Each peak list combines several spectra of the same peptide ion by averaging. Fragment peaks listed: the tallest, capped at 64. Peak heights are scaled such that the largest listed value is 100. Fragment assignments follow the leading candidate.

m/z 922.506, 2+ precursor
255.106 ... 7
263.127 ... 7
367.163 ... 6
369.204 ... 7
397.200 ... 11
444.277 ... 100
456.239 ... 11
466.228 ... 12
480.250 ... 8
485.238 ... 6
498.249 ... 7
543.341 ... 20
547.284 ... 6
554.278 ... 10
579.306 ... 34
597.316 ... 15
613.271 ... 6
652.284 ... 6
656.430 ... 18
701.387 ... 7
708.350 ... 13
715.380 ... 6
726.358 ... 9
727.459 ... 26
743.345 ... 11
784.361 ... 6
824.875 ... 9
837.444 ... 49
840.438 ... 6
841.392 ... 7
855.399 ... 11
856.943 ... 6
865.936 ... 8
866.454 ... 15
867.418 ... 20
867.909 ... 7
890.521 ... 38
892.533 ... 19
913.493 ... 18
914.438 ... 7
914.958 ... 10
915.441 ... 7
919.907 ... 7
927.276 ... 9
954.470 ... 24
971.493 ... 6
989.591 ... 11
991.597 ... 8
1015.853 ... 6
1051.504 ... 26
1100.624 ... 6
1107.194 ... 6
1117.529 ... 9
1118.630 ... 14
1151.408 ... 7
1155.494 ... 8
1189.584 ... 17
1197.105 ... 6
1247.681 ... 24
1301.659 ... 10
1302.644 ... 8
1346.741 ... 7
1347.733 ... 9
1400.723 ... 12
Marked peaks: a(4) = 369.20, b(4) = 397.20, y(4) = 444.28, b(5) = 498.25, y(5) = 543.34, b(6)-H2O = 579.31, b(6) = 597.32, y(6) = 656.43, b(7)-H2O = 708.35, b(7) = 726.36, y(7) = 727.46, y(15)²⁺ = 837.44, b(8) = 855.40, y(16)-H2O²⁺ = 856.94, y(8) = 890.52, p-H2O²⁺ = 913.49, b(9) = 954.47, y(9) = 989.59, y(10)-H2O = 1100.62, b(10) = 1117.53, y(10) = 1118.63, y(11) = 1247.68, b(12) = 1301.66, b(12) iso1 = 1302.64, y(12) = 1346.74, y(12) iso1 = 1347.73, b(13) = 1400.72
Sequence: IGPETVEEVYALVPSLK (0.99)
PTMs: none | Cleavages seen: 11 of 16 | Residues whose order the peaks leave open: I1-G2, P3-E4, P14-K17

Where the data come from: The sample analysed here came from Zea mays. The experiment used CID for fragmentation.